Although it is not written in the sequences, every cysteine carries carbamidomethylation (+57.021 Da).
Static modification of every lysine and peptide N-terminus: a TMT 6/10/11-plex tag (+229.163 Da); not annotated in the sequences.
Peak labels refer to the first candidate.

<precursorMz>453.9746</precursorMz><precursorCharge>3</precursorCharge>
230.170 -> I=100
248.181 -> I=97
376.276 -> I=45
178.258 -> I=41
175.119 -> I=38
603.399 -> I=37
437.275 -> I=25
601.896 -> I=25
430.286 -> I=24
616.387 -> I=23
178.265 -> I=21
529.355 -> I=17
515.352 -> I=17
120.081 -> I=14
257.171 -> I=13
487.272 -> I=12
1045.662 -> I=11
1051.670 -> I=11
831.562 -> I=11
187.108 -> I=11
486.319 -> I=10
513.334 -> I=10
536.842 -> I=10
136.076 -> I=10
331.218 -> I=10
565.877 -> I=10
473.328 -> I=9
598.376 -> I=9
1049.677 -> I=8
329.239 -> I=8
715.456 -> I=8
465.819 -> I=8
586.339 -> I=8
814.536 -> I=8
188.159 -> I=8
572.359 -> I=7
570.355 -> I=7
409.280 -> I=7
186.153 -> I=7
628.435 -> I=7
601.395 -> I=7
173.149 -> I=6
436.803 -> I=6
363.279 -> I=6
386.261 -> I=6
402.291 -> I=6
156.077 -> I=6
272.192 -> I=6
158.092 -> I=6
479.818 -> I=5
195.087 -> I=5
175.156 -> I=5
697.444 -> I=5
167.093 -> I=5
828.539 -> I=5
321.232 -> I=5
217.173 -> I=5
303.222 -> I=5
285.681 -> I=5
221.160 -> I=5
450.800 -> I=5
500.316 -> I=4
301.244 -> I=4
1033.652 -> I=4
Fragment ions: 158.092 = y1-NH3, 175.119 = y1, 230.170 = cleaved tag, 303.222 = a1, 331.218 = b1, 402.291 = a2, 430.286 = b2, 465.819 = y6^2+, 515.352 = y7^2+, 529.355 = b3, 598.376 = b4-H2O, 616.387 = b4, 628.435 = y3-NH3, 697.444 = b5-H2O, 715.456 = b5, 814.536 = y5-NH3, 828.539 = b6, 831.562 = y5
Peptide candidates:
1. TVVSVLKR (high, 99%)
Mods: only the fixed ones | Molecular formula: C56[13C]8H116N14[15N]2O15 | Calculated mass: 1358.9015 Da | Precursor error: +0.3 ppm | Bonds covered: 7 of 7 | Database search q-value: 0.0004 | Measured neutral mass: 1358.902 Da

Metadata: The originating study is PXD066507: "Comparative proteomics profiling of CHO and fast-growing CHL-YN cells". The specimen is from Cricetulus griseus. The study compares the proteomes of antibody-producing Chinese hamster lung (CHL-YN) cells, antibody-producing CHO-K1 cells and Chinese hamster lung tissue. The aim is to find which features of the fast-growing CHL-YN host come from the tissue and which are unique to the cell line. Biological triplicates of each group were TMT10plex-labelled, pooled and fractionated into 24 fractions, so each run holds all groups. The sample: tmt channels: CHO-K1-IgG cells, CHL-YN-IgG cells, lung tissue (triplicates); fraction: 23. Protease used: trypsin. Instrument and fragmentation method: Orbitrap Fusion Lumos, HCD.